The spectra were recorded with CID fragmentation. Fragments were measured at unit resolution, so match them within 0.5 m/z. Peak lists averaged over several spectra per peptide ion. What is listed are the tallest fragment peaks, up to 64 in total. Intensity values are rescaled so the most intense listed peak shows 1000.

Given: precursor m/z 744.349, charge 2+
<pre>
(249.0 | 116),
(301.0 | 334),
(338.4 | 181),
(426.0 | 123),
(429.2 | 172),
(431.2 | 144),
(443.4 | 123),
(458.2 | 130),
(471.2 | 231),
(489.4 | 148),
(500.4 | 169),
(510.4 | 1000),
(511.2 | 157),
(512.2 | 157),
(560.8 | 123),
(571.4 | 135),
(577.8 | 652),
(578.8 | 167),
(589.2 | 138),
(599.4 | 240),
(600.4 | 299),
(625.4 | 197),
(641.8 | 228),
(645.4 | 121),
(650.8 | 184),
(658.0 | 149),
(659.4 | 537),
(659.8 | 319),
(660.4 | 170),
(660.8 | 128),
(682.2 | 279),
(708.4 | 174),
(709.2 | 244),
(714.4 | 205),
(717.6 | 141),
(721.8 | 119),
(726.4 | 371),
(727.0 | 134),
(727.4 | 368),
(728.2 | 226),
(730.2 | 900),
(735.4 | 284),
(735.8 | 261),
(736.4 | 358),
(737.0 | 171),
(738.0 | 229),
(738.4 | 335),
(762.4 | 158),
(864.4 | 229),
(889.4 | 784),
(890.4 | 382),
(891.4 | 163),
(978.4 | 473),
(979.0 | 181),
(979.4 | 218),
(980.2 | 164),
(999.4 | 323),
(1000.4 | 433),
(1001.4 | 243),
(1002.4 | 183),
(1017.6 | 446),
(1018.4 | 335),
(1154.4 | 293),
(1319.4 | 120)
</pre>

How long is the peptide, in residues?
Length: 12 residues.

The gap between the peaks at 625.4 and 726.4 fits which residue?
Gap: 101.0 | Match: threonine (T) | Residue mass: 101.0

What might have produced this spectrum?
AVYHQYTDATYR, probability 99%

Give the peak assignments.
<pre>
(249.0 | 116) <?>,
(301.0 | 334) <?>,
(338.4 | 181) <y(2)>,
(426.0 | 123) <?>,
(429.2 | 172) <?>,
(431.2 | 144) <?>,
(443.4 | 123) <a(4)>,
(458.2 | 130) <?>,
(471.2 | 231) <b(4)>,
(489.4 | 148) <?>,
(500.4 | 169) <?>,
(510.4 | 1000) <y(4)>,
(511.2 | 157) <y(4) 13C>,
(512.2 | 157) <?>,
(560.8 | 123) <?>,
(571.4 | 135) <a(5)>,
(577.8 | 652) <y(9)^2>,
(578.8 | 167) <?>,
(589.2 | 138) <?>,
(599.4 | 240) <b(5)>,
(600.4 | 299) <?>,
(625.4 | 197) <y(5)>,
(641.8 | 228) <?>,
(645.4 | 121) <?>,
(650.8 | 184) <?>,
(658.0 | 149) <?>,
(659.4 | 537) <y(10)^2>,
(659.8 | 319) <?>,
(660.4 | 170) <?>,
(660.8 | 128) <?>,
(682.2 | 279) <?>,
(708.4 | 174) <y(6)-H2O>,
(709.2 | 244) <?>,
(714.4 | 205) <?>,
(717.6 | 141) <?>,
(721.8 | 119) <?>,
(726.4 | 371) <y(6)>,
(727.0 | 134) <?>,
(727.4 | 368) <?>,
(728.2 | 226) <?>,
(730.2 | 900) <?>,
(735.4 | 284) <p-H2O^2>,
(735.8 | 261) <?>,
(736.4 | 358) <?>,
(737.0 | 171) <?>,
(738.0 | 229) <?>,
(738.4 | 335) <?>,
(762.4 | 158) <b(6)>,
(864.4 | 229) <?>,
(889.4 | 784) <y(7)>,
(890.4 | 382) <y(7) 13C>,
(891.4 | 163) <?>,
(978.4 | 473) <b(8)>,
(979.0 | 181) <?>,
(979.4 | 218) <?>,
(980.2 | 164) <?>,
(999.4 | 323) <?>,
(1000.4 | 433) <?>,
(1001.4 | 243) <?>,
(1002.4 | 183) <?>,
(1017.6 | 446) <y(8)>,
(1018.4 | 335) <y(8) 13C>,
(1154.4 | 293) <y(9)>,
(1319.4 | 120) <?>
</pre>